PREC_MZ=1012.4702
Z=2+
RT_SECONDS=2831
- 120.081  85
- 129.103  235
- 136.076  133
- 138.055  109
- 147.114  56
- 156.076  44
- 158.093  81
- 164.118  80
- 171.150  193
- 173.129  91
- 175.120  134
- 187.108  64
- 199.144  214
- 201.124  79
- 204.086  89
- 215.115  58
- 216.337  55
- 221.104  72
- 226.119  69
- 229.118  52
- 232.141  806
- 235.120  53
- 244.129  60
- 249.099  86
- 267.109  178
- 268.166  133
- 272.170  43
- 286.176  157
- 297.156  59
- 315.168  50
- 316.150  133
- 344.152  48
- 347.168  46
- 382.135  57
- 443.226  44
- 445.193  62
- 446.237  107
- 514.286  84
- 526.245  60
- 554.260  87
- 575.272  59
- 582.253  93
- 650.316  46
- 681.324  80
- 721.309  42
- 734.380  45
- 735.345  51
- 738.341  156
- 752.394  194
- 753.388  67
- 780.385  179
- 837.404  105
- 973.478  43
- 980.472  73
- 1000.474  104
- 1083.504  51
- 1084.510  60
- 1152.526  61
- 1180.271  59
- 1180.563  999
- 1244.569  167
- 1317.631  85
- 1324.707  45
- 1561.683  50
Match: VVSIDEHPM(+15.99)YVYEVDGR
Chance of being right: 0.99
Also possible: n/a
Formula: C89H134N22O30S | Intensity explained: 73% | Cleavages seen: 12 of 16 | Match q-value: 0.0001 | Observed mass: 2022.926 Da | Peptide ends: one end was not made by the enzyme
Ion assignments: 175.120 y1 | 232.141 y2 | 347.168 y3 | 446.237 y4 | 575.272 y5 | 738.341 y6 | 837.404 y7 | 1000.474 y8 | 1244.569 y10 | 199.144 b2 | 286.176 b3 | 514.286 b5 | 780.385 b7 | 158.093 y1-NH3 | 215.115 y2-NH3 | 721.309 y6-NH3 | 1083.504 y9-CH4SO | 1180.563 y10-CH4SO | 1317.631 y11-CH4SO | 1561.683 y13-CH4SO | 268.166 b3-H2O | 171.150 a2 | 752.394 a7 | 980.472 prec-CH4SO++ | 173.129 internal SI-CO | 187.108 internal VS | 201.124 internal SI | 229.118 internal ID | 235.120 internal HP | 249.099 internal EH-H2O | 267.109 internal EH | 316.150 internal SID | 382.135 internal DEH | 445.193 internal SIDE | 136.076 immonium Y | 1084.510 y9-CH4SO isotope

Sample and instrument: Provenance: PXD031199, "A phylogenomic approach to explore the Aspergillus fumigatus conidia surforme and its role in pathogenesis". Proteins were subjected to digestion with trypsin. Tandem mass spectra were obtained on Q Exactive HF.